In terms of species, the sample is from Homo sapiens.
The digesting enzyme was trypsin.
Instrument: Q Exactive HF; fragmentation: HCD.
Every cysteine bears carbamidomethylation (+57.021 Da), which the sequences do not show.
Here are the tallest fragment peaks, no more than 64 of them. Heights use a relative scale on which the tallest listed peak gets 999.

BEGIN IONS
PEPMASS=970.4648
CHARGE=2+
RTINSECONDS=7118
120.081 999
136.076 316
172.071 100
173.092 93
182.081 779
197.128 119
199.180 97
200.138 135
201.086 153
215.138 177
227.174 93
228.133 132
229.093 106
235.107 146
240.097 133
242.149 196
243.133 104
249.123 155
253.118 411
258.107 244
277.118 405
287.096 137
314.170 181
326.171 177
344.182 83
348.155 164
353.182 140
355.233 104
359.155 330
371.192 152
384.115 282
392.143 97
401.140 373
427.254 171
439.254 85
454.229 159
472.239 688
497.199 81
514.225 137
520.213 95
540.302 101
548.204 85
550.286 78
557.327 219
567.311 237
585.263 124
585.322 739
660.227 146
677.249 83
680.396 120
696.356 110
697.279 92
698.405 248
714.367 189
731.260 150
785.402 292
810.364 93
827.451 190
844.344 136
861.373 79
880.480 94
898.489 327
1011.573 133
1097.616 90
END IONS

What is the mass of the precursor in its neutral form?
1938.915 Da, obtained as 2 × (m/z − 1.00728).

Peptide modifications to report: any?
Nope.

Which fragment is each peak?
182.081 -> y1, 253.118 -> y2, 215.138 -> b2, 344.182 -> b3, 472.239 -> b4, 585.322 -> b5, 698.405 -> b6, 827.451 -> b7, 898.489 -> b8, 1011.573 -> b9, 235.107 -> y2-H2O, 197.128 -> b2-H2O, 326.171 -> b3-H2O, 454.229 -> b4-H2O, 567.311 -> b5-H2O, 680.396 -> b6-H2O, 880.480 -> b8-H2O, 557.327 -> a5, 172.071 -> internal-NG, 173.092 -> internal-EA-CO, 199.180 -> internal-LI-CO, 200.138 -> internal-IN-CO, 201.086 -> internal-EA, 227.174 -> internal-LI, 228.133 -> internal-IN, 229.093 -> internal-NN, 240.097 -> internal-EQ-H2O, 242.149 -> internal-QL, 243.133 -> internal-IE, 249.123 -> internal-FE-CO, 258.107 -> internal-EQ, 277.118 -> internal-FE, 287.096 -> internal-NGD, 314.170 -> internal-IEA, 348.155 -> internal-FEA, 353.182 -> internal-EQL-H2O, 355.233 -> internal-QLI, 359.155 -> internal-TEQ, 371.192 -> internal-EQL, 392.143 -> internal-DFE, 401.140 -> internal-NNGD, 427.254 -> internal-LIEA, 120.081 -> imm. F, 136.076 -> imm. Y

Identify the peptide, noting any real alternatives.
1. ITEQLIEAINNGDFEAY - 0.99

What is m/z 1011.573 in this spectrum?
m/z 1011.573, ion b9, the first 9 residues (ITEQLIEAI), charge 1+.